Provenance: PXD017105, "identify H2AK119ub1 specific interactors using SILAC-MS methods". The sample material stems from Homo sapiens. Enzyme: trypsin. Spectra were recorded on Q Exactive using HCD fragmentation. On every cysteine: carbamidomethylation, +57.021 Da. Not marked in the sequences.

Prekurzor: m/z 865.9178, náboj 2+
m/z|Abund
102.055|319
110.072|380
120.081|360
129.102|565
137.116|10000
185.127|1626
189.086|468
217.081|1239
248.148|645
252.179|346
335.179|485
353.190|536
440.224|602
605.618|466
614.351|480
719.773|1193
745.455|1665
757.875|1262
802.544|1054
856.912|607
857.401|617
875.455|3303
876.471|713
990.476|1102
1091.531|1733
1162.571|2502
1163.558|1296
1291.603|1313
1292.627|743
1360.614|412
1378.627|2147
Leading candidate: SEK(+8)SEATDGGFTSQIR(+10) (high)
Modified residues: a heavy SILAC label on K3 and a heavy SILAC label on R16
Error: -1.6 ppm
Bond coverage: 9 of 15
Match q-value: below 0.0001
Residues the ladder does not order: S1-E2, G9-F11, T12-I15
Matched peaks: 875.455 = y8; 1162.571 = y11; 1378.627 = y13; 1091.531 = y10; 185.127 = y1; 1291.603 = y12; 757.875 = y14^2; 217.081 = b2; 990.476 = y9; 857.401 = p-17^2; 856.912 = p-18^2; 440.224 = b4; 353.190 = b3; 335.179 = b3-18; 614.351 = y5; 189.086 = a2; 1360.614 = y13-18; 120.081 = imm(F); 102.055 = imm(E)